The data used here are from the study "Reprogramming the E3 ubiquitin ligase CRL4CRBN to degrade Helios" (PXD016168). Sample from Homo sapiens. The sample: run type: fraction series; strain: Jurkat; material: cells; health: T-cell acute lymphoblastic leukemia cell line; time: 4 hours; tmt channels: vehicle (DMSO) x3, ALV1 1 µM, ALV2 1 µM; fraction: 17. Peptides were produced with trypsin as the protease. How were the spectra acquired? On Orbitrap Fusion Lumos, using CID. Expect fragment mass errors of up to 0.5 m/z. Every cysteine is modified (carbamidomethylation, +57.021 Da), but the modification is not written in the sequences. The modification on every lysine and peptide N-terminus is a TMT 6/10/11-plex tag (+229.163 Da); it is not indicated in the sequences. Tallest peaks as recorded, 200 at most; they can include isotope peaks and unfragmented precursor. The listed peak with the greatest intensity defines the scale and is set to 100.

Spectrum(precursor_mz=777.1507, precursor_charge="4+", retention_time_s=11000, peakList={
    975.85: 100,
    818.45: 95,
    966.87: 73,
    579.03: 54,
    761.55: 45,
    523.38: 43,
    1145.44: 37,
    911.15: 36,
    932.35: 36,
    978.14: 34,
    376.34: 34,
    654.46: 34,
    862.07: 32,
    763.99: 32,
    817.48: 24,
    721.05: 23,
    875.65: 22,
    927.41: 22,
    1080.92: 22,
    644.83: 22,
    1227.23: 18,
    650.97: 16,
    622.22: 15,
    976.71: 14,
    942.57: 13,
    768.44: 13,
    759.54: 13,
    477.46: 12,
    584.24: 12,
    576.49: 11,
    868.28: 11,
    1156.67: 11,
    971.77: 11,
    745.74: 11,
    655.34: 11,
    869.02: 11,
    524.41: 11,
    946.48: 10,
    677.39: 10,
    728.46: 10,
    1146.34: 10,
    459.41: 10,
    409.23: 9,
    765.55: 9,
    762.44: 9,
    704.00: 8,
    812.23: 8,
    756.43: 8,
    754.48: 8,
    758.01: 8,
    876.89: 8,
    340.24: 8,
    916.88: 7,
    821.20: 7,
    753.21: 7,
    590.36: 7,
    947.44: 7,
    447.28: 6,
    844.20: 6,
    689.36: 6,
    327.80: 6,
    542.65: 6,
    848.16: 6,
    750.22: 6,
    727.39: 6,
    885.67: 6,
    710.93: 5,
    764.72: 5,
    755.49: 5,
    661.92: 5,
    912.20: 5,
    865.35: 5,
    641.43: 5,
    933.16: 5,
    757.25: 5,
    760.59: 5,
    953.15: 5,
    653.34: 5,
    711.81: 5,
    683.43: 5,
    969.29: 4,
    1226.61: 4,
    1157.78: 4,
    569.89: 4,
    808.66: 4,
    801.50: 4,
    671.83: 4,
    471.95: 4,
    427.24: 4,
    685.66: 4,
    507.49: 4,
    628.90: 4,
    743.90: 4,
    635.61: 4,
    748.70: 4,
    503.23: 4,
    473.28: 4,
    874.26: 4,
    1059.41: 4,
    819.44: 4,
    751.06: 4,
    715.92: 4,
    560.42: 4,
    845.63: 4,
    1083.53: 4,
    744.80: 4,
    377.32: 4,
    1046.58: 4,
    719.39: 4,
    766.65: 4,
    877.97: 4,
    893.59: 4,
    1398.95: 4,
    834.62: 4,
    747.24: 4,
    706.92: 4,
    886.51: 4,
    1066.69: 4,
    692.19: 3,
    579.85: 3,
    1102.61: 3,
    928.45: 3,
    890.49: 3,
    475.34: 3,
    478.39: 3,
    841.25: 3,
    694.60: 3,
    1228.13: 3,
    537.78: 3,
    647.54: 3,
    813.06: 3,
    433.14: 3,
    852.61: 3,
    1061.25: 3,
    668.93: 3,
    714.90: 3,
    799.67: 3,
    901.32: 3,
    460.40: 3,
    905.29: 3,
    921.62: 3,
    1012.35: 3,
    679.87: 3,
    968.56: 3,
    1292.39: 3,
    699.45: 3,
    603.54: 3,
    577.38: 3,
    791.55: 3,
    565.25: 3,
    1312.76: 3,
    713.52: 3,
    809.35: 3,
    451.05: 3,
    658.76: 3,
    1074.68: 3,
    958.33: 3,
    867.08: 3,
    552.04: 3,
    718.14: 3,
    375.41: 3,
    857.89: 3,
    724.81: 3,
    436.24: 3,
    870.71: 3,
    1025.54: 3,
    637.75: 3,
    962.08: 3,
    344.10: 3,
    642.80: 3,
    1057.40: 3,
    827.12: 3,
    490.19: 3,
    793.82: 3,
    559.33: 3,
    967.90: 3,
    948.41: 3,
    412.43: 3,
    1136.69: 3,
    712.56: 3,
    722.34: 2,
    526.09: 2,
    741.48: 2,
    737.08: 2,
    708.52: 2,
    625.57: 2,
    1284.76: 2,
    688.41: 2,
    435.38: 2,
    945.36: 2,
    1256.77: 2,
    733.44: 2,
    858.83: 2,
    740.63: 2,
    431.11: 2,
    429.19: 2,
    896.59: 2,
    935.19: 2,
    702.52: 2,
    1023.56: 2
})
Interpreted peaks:
- y1, 376.34
- y1 isotope, 377.32
- y4^2, 409.23
- y2, 523.38
- y2 isotope, 524.41
- y7^2, 579.03
- b12^3, 584.24
- b14^3, 650.97
- y3, 654.46
- y3 isotope, 655.34
- b9^2, 704.00
- b16^3, 721.05
- b10^2, 761.55
- b17^3, 763.99
- y4, 817.48
- b19^3, 862.07
- b12^2, 875.65
- b20^3, 911.15
- b13^2, 932.35
- y5, 946.48
- y5 isotope, 947.44
- b14^2, 975.85
- b16^2, 1080.92
- b17^2, 1145.44
- y7, 1156.67
- y7 isotope, 1157.78
ID: YHQHLQEQLDLDLSPLEYMM[+15.9949]K [0.85] / YHQHLQEQLDLDLSPLEYM[+15.9949]MK [0.15]
Too few site-determining ions to place the modification firmly.
Chemical formula: C133[13C]8H219N31[15N]2O41S2
Calculated mass: 3104.5717 Da
Error: +0.6 ppm
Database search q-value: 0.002
From protein: ATP-binding cassette sub-family F member 2 (ABCF2, Q9UG63)
Taxon: Homo sapiens
Measured neutral mass: 3104.574 Da
Stretches of unproven order: Y1-L9, L11-D12, P15-L16